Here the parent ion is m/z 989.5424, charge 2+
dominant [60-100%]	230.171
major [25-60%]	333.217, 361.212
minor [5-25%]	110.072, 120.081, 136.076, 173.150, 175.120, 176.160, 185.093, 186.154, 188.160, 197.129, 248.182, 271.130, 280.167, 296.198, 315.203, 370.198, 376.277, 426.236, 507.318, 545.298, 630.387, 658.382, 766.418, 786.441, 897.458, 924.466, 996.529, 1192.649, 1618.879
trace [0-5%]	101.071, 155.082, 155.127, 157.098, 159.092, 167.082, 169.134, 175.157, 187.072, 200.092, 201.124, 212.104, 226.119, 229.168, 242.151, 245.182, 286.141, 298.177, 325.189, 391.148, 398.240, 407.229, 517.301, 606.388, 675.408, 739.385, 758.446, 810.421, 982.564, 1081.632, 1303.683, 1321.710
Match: [TMT6plex]-MPSLQPVVMC[Carbamidomethyl]VMK[TMT6plex] (99%)
Backbone bonds with an ion: 10 of 12; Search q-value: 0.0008; Neutral mass: 1977.070 Da
Identified fragments:
Imm-Q: 101.071
whole tag: 230.171
int(PSL-H2O): 280.167
int(PVV): 296.198
int(PSL): 298.177
int(QPV): 325.189
a1: 333.217
b1: 361.212
y1: 376.277
int(VMC[Carbamidomethyl]): 391.148
int(PSLQ): 426.236
y2: 507.318
a3: 517.301
b3: 545.298
y3: 606.388
a4: 630.387
b4: 658.382
a5: 758.446
y4: 766.418
b5: 786.441
y5: 897.458
b7: 982.564
y6: 996.529
b8: 1081.632
y8: 1192.649
y9-NH3: 1303.683

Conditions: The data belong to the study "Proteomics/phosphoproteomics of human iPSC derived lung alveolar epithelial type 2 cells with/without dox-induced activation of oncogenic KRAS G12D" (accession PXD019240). organism=Homo sapiens. Experimental condition: strain: iPSC line with NKX2-1 GFP and SFTPC tdTomato reporters; material: iPSC-derived alveolar epithelial type 2 cells; genotype: doxycycline-inducible KRAS G12D in AAVS1; extract: whole proteome; tmt mix: doxycycline vs vehicle. The digest was prepared with trypsin. For these measurements the instrument was Q Exactive HF-X. Note that fragments of known charge are reported as if singly charged.